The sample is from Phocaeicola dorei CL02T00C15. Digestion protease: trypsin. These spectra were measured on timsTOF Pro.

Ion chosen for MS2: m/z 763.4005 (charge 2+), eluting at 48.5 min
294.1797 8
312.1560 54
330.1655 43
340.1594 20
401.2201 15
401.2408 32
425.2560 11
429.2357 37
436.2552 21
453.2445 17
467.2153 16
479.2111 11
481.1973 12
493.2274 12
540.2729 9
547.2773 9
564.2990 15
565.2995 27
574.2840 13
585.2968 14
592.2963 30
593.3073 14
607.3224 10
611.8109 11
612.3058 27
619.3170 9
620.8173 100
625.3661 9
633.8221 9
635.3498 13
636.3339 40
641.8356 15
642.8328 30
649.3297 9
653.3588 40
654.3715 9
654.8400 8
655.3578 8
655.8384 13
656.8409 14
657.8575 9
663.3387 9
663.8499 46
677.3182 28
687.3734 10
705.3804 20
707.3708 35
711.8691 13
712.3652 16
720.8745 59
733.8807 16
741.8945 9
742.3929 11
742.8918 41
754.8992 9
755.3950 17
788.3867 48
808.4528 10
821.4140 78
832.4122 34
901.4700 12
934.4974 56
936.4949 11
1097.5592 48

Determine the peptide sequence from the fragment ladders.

The precursor appears at m/z 763.4005 with charge 2+; its neutral mass is 1524.786 Da.

Reading the y ions from the C-terminus, with water plus a proton (19.018) as the start:
y2 294.1797: +275.1619 = a gap, perhaps F + K
y4 436.2552: +142.0755 = tentatively A + A
y5 565.2995: +129.0443 = E
y6 636.3339: +71.0344 = A
y7 707.3708: +71.0369 = A
y8 821.4140: +114.0432 = N
y9 934.4974: +113.0834 = L/I
y10 1097.5592: +163.0618 = Y
The gap from the last y ion to the whole peptide (MH+) is 428.23, which corresponds to an unread stretch

The b ions, taken from the N-terminus, build up from a proton (1.007):
b(n) 330.1655: +329.1582 = an unread stretch
b(n) 429.2357: +99.0702 = V
b(n) 592.2963: +163.0606 = Y
b(n) 705.3804: +113.0841 = L/I

From these steps alone: {329.1582}VYLNAAE{142.0755}{275.1619}. Any L could be I.

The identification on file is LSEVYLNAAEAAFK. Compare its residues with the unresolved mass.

LSE accounts for the 329.1582 gap (calc. 329.159).
AA accounts for the 142.0755 gap (calc. 142.074).
FK accounts for the 275.1619 gap (calc. 275.163).
Calculated mass 1524.782 Da; observed 1524.786 Da.

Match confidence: very strong, 99%
Annotated peaks:
| m/z | ion |
|---|---|
| 821.4140 | y8 |
| 934.4974 | y9 |
| 312.1560 | b3-H2O |
| 1097.5592 | y10 |
| 330.1655 | b3 |
| 636.3339 | y6 |
| 429.2357 | b4 |
| 707.3708 | y7 |
| 401.2408 | a4 |
| 592.2963 | b5 |
| 565.2995 | y5 |
| 436.2552 | y4 |
| 705.3804 | b6 |
| 564.2990 | a5 |
| 574.2840 | b5-H2O |
| 479.2111 | internal-SEVY |
| 687.3734 | b6-H2O |
| 540.2729 | y10-H2O²⁺ |
| 663.3387 | y12²⁺ |
| 294.1797 | y2 |